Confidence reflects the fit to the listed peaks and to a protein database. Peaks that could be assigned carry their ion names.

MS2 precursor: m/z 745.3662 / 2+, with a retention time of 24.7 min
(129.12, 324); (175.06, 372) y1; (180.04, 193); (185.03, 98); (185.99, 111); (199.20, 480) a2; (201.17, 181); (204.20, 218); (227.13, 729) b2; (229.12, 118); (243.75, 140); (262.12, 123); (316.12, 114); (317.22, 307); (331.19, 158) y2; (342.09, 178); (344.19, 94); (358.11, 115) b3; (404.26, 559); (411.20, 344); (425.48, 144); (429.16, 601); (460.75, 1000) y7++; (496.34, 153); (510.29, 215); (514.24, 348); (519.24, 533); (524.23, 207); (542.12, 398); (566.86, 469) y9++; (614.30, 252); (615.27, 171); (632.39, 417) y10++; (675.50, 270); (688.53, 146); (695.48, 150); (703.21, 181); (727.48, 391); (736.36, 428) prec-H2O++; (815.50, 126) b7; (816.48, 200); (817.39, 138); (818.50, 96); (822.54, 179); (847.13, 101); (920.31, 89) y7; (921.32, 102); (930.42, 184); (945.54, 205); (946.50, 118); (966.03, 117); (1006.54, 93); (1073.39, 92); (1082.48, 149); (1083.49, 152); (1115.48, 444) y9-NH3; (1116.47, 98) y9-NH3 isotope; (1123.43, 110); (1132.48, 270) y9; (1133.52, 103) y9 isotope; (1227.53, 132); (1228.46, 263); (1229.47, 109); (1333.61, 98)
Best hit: LLMPDNMSQERR, 0.99
Modified residues: none
Formula: C60H104N20O20S2
Precursor mass error: +0.1 ppm
Intensity explained: 35%
Bond coverage: 6 of 11
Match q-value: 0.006
Observed mass: 1488.718 Da

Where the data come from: Protease for the digest: trypsin. The peptide ions were fragmented by HCD; the mass spectrometer was Orbitrap Fusion. MS2 resolution: low (0.5 m/z tolerance).